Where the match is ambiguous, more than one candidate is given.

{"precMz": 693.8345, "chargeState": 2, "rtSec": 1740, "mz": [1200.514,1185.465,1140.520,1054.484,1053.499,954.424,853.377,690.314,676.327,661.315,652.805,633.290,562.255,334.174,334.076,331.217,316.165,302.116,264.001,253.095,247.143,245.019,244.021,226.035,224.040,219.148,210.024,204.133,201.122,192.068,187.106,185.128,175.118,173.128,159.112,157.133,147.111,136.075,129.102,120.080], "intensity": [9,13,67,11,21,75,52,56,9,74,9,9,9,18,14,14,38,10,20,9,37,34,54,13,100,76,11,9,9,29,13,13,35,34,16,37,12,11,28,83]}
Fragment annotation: 175.118 is y1 +R, 562.255 is y5, 633.290 is y6 +A, 690.314 is y7 +G, 853.377 is y8 +Y, 954.424 is y9 +T, 1053.499 is y10 +V, 1140.520 is y11 +S, 247.143 is b2 +FV, 334.174 is b3 +S, 316.165 is b3-H2O, 219.148 is a2, 159.112 is VS-CO internal, 173.128 is VT-CO internal, 187.106 is VS internal, 201.122 is VT internal, 120.080 is F immonium, 136.075 is Y immonium
Best candidate: FVSVTYGANSGER
How sure: 99%
Chemical formula: C60H91N17O21
Precursor error: -2.2 ppm
Intensity explained: 55%
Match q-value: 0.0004
Order taken from the database: F1-V2, N9-E12

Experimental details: The enzyme used for digestion was trypsin. The mass spectrometer was Q Exactive HF.